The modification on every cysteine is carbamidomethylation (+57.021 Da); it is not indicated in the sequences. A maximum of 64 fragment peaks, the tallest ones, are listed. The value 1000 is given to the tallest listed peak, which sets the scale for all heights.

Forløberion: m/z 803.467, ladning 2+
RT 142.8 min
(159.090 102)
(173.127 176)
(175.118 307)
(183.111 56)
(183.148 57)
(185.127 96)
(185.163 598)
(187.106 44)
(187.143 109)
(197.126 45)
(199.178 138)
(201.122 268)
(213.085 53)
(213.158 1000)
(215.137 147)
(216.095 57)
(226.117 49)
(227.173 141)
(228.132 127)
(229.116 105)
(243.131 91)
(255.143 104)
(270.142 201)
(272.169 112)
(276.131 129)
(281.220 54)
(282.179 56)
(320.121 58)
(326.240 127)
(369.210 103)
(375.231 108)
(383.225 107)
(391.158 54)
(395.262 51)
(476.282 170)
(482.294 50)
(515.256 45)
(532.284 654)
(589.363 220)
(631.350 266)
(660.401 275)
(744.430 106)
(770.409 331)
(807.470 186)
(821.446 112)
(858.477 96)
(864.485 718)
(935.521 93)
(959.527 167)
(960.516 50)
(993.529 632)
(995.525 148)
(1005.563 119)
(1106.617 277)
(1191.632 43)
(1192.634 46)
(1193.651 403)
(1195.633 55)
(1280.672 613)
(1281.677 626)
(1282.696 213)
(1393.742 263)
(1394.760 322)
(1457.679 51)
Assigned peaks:
175.118,y1 +R
375.231,y3 +SI
476.282,y4 +T
589.363,y5 +I
660.401,y6 +A
807.470,y7 +F
864.485,y8 +G
993.529,y9 +E
1106.617,y10 +L
1193.651,y11 +S
1280.672,y12 +S
1393.742,y13 +L
213.158,b2 +VL
326.240,b3 +L
395.262,b4-H2O
482.294,b5-H2O
185.163,a2
173.127,internal-LS-CO
183.111,internal-LS-H2O
185.127,internal-AI
187.143,internal-IT-CO
197.126,internal-IT-H2O
199.178,internal-LL-CO
201.122,internal-LS
215.137,internal-IT
227.173,internal-LL
243.131,internal-LE
276.131,internal-GFA
1281.677,y12 isotope
Peptide: VLLSSLEGFAITSIR [secure, 99%]
Monoisotopic mass: 1604.9138 Da; Share of listed intensity explained: 65%; Cleavages seen: 12 of 14; Observed mass: 1604.919 Da; Stretches of unproven order: V1-L2, S13-I14
Likely also present: FDGAINVDITEFQTNLVPYPR [z=3] - y2 272.169, b3 320.121, b4 391.158, y4 532.284, y5 631.350, y6 744.430, y7 858.477, y8 959.527

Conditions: Protease for the digest: trypsin. The measurements were made on Q Exactive.